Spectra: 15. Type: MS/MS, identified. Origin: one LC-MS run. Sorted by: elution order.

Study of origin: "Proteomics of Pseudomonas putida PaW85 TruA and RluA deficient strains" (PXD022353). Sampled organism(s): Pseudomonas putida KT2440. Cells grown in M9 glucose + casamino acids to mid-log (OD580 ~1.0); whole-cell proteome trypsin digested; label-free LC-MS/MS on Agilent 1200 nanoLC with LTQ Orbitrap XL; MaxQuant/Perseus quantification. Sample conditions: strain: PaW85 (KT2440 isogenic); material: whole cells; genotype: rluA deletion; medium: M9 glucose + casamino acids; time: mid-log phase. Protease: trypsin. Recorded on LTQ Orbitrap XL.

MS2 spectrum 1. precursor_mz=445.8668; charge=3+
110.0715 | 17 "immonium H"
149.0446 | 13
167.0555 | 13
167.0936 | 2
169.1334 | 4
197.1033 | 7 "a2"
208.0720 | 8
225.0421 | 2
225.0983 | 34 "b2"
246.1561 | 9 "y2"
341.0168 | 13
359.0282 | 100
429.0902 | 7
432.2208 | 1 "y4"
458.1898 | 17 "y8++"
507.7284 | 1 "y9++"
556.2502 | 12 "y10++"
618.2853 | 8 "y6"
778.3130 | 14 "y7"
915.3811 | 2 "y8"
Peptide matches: {"SHPVHC[Carbamidomethyl]GEGEAR": "99%"}
Chemical formula: C53H82N20O19S | Monoisotopic mass: 1334.5786 Da | Intensity explained: 43% | From protein: Fe-S oxidoreductase (PP_0800, Q88PP8) | Protein's organism: Pseudomonas putida | Order not fixed by the main ion series: S1-H2, G7-E8, G9-E10, A11-R12

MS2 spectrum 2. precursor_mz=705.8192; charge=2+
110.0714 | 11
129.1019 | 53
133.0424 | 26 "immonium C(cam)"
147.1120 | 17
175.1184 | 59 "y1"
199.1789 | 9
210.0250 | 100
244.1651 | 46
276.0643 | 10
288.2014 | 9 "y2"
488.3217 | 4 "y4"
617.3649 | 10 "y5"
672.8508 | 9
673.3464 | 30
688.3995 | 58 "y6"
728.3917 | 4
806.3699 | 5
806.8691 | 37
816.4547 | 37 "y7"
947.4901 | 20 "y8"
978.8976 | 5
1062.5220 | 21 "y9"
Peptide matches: {"TSC[Carbamidomethyl]DMQAETVIR": "99%"}
Chemical formula: C55H95N17O22S2 | Monoisotopic mass: 1409.6279 Da | Intensity explained: 42% | From protein: 4-hydroxy-tetrahydrodipicolinate synthase (dapA, Q88NH2) | Protein's organism: Pseudomonas putida | Order not fixed by the main ion series: T1-C3, T9-V10

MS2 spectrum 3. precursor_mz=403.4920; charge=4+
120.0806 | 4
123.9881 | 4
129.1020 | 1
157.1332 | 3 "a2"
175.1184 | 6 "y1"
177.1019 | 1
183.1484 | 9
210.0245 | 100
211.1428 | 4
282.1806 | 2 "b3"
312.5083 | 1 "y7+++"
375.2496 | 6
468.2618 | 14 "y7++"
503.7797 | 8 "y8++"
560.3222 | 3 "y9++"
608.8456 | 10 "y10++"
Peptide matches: {"LAPIPLAPLREQHR": "90%"}
Chemical formula: C73H123N23O18 | Monoisotopic mass: 1609.9416 Da | Intensity explained: 26% | From protein: Type I restriction-modification system, S subunit (hsdS, Q88DS7) | Protein's organism: Pseudomonas putida | Order not fixed by the main ion series: L1-P3, P8-H13

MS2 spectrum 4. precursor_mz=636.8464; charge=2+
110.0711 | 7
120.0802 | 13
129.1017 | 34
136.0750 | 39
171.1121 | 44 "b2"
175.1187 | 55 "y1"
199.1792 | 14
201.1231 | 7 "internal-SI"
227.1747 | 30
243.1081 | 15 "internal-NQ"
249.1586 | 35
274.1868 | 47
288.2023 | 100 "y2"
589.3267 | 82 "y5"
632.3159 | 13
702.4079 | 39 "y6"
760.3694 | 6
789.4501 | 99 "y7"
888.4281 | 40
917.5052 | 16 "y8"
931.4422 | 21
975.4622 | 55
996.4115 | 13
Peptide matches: {"LGANQSISVDLR": "99%"}
Chemical formula: C53H93N17O19 | Monoisotopic mass: 1271.6834 Da | Intensity explained: 55% | From protein: C4-dicarboxylate transport transcriptional regulatory protein (dctD-III, Q88N15) | Protein's organism: Pseudomonas putida | Order not fixed by the main ion series: L1-G2, A3-N4, S8-D10
Further peaks fit a co-eluting peptide: VSLSGAQAEAWR [z=2] - y5 632.3159, y6 760.3694, y8 888.4281, y9 975.4622

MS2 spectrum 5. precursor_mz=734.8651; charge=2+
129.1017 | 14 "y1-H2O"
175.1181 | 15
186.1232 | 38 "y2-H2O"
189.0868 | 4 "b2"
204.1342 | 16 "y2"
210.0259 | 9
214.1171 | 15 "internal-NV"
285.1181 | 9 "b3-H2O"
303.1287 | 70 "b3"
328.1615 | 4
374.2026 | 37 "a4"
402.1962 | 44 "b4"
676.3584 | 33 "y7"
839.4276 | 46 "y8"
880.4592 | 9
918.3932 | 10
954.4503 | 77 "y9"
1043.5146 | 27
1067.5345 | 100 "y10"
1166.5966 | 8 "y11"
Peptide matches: {"TSNVLDYGSNTLGK": "99%"}
Chemical formula: C62H101N17O24 | Monoisotopic mass: 1467.7205 Da | Intensity explained: 87% | From protein: Outer membrane ferric siderophore receptor (PP_0267, Q88R67) | Protein's organism: Pseudomonas putida | Order not fixed by the main ion series: T1-S2, G8-L12, G13-K14

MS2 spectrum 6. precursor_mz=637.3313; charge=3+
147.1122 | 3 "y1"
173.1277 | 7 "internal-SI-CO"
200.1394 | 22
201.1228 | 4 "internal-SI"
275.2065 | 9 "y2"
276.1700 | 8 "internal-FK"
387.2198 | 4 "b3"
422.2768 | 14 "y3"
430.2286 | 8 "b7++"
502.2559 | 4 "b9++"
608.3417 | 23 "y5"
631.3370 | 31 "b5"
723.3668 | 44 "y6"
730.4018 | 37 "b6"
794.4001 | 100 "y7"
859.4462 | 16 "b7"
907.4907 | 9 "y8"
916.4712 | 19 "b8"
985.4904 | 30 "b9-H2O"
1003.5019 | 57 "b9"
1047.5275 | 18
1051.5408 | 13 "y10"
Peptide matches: {"VMRPFVEGSIADADFKK": "99%"}
Chemical formula: C86H136N22O25S | Monoisotopic mass: 1908.9768 Da | Intensity explained: 92% | From protein: Threonine synthase (thrC, Q88MU7) | Protein's organism: Pseudomonas putida | Order not fixed by the main ion series: V1-R3, P4-F5, A13-D14

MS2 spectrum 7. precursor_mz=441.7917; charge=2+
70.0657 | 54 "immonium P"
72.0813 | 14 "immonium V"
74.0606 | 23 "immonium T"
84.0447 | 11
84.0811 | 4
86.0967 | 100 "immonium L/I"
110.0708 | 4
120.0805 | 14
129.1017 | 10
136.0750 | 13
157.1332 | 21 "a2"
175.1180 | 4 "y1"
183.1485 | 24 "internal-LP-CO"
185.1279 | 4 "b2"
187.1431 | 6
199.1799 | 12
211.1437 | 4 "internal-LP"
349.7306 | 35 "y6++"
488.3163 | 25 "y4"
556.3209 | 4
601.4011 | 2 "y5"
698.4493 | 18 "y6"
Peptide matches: {"ALPITLVR": "98%"}
Chemical formula: C41H75N11O10 | Monoisotopic mass: 881.5698 Da | Intensity explained: 81% | From protein: NAD(FAD)-utilizing dehydrogenase (PP_4765, Q88DQ8) | Protein's organism: Pseudomonas putida | Order not fixed by the main ion series: A1-L2, T5-V7

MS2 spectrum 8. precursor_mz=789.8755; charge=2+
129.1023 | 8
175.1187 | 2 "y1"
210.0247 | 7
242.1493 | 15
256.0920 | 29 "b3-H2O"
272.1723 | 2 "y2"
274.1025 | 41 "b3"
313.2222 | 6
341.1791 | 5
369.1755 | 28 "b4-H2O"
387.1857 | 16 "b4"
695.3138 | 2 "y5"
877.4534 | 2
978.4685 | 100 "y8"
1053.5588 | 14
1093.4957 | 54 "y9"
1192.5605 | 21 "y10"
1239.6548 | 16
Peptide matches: {"DGTLVDPSVEMYPR": "99%"}
Chemical formula: C68H107N17O24S | Monoisotopic mass: 1577.7396 Da | Intensity explained: 80% | From protein: Uncharacterized protein (PP_5482, A0A140FW36) | Protein's organism: Pseudomonas putida | Order not fixed by the main ion series: D1-T3, P7-V9, E10-Y12

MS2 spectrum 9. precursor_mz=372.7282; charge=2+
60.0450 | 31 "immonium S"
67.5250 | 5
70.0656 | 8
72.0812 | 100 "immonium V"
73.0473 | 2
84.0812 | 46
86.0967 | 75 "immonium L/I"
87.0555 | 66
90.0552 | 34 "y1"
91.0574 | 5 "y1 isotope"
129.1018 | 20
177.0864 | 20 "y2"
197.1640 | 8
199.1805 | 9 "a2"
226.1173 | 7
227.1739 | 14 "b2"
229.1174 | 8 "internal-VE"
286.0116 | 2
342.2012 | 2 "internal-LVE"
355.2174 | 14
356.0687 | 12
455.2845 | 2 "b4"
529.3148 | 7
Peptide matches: {"LLVELSA": "98%"}
Chemical formula: C34H61N7O11 | Monoisotopic mass: 743.4429 Da | Intensity explained: 60% | From protein: Chaperone protein HtpG (htpG, Q88FB9) | Protein's organism: Pseudomonas putida | Order not fixed by the main ion series: V3-E4

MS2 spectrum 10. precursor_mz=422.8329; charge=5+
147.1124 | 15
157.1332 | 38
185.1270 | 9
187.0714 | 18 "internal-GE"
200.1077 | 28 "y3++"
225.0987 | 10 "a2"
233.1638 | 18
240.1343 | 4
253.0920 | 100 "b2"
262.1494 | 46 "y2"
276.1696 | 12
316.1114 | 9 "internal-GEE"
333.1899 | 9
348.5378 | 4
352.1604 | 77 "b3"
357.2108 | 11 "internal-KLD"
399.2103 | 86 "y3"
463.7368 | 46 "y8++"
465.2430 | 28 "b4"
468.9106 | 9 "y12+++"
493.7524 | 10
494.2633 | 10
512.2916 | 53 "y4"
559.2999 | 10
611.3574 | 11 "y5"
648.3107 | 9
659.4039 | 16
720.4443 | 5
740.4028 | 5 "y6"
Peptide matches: {"DHVLLKLDHLGEEVLHSR": "99%"}
Chemical formula: C93H152N28O28 | Monoisotopic mass: 2109.1331 Da | Intensity explained: 76% | From protein: Succinate dehydrogenase flavoprotein subunit (sdhA, Q88FA7) | Protein's organism: Pseudomonas putida | Order not fixed by the main ion series: D1-H2, L5-K6, L7-L10, G11-E12, S17-R18

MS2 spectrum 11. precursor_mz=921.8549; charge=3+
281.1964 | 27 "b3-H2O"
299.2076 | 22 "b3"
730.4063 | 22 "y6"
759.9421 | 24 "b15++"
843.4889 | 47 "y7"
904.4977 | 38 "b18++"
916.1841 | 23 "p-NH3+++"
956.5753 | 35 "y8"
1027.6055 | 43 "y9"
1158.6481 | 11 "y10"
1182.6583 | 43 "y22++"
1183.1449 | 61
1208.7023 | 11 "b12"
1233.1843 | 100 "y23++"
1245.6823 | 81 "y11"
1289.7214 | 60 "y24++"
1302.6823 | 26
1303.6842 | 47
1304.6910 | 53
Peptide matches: {"GKLTGNAIRVPTPNVSMAILNLNLEK": "90%"}
Chemical formula: C121H211N35O36S | Monoisotopic mass: 2762.5477 Da | Intensity explained: 76% | From protein: Glyceraldehyde-3-phosphate dehydrogenase (gapB, Q88KZ0) | Protein's organism: Pseudomonas putida | Order not fixed by the main ion series: G1-K2, G5-T12, P13-V15, N21-K26

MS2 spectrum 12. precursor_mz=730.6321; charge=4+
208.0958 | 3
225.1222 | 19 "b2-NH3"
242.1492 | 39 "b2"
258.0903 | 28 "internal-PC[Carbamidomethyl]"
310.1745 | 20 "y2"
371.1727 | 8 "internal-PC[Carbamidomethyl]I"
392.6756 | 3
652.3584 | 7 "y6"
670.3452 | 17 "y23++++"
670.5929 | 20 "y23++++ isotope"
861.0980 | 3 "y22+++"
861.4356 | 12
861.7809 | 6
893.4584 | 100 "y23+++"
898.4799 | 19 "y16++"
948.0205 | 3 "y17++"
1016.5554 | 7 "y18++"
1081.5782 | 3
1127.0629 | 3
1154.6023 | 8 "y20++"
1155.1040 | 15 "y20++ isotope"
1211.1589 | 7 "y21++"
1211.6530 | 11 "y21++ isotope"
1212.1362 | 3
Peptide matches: {"LQPC[Carbamidomethyl]IFEHVYLARPDSIIDGVSVYK": "90%"}
Chemical formula: C134H207N33O38S | Monoisotopic mass: 2918.5001 Da | Intensity explained: 91% | From protein: Amidophosphoribosyltransferase (purF, Q88LD5) | Protein's organism: Pseudomonas putida | Order not fixed by the main ion series: L1-Q2, F6-E7, Y10-D19, G20-V23, Y24-K25

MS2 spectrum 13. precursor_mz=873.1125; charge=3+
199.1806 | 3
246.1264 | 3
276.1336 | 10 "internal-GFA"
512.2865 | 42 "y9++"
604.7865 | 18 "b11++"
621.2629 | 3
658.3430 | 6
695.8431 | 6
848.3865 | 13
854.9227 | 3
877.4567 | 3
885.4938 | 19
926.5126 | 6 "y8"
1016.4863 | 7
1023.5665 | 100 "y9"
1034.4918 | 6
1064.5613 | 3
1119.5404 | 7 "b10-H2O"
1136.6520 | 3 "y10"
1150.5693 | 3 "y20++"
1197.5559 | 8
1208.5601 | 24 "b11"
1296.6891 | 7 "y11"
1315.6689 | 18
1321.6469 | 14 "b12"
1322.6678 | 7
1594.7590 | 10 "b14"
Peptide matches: {"LGFAADQRDYAIC[Carbamidomethyl]LPMLEHLGVK": "90%"}
Chemical formula: C117H185N31O33S2 | Monoisotopic mass: 2616.3192 Da | Intensity explained: 69% | From protein: GTP cyclohydrolase-2 (ribA, Q88QH1) | Protein's organism: Pseudomonas putida | Order not fixed by the main ion series: L1-F3, A4-A11, M16-K23

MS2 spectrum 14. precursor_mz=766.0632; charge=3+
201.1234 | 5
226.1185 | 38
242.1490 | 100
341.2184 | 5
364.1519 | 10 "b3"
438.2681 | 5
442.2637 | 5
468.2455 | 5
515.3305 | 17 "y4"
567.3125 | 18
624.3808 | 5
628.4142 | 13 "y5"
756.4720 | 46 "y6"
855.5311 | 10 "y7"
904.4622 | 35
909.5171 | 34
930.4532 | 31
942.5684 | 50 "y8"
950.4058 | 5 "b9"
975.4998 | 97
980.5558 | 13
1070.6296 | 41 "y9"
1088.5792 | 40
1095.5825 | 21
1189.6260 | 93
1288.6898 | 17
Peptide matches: {"YAENAAVC[Carbamidomethyl]AYLQSVQLNLLR": "90%"}
Chemical formula: C101H162N28O31S | Monoisotopic mass: 2295.1682 Da | Intensity explained: 25% | From protein: endopeptidase La (PP_0680, Q88Q18) | Protein's organism: Pseudomonas putida | Order not fixed by the main ion series: Y1-E3, N4-A9, Y10-L11, N17-R20
Further peaks fit a co-eluting peptide: GAIVTLADDIEATLK [z=2] - b3 242.1490, b4 341.2184, b5 442.2637, y8 904.4622, y9 975.4998, y10 1088.5792, y11 1189.6260

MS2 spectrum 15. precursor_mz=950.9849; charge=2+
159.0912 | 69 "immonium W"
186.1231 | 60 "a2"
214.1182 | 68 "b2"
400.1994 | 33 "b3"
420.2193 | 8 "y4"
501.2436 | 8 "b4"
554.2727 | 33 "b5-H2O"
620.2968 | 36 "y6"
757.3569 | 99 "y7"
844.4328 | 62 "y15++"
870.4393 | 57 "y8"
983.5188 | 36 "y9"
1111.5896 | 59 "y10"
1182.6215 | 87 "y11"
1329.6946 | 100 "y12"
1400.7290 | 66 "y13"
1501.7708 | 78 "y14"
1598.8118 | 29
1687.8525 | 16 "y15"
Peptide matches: {"NVWTAFAQLIHAESASR": "99%"}
Chemical formula: C85H129N25O25 | Monoisotopic mass: 1899.9591 Da | Intensity explained: 97% | From protein: Glycosyl transferase, group 2 family protein (PP_1792, Q88LY4) | Protein's organism: Pseudomonas putida | Order not fixed by the main ion series: N1-V2, A12-E13, S14-R17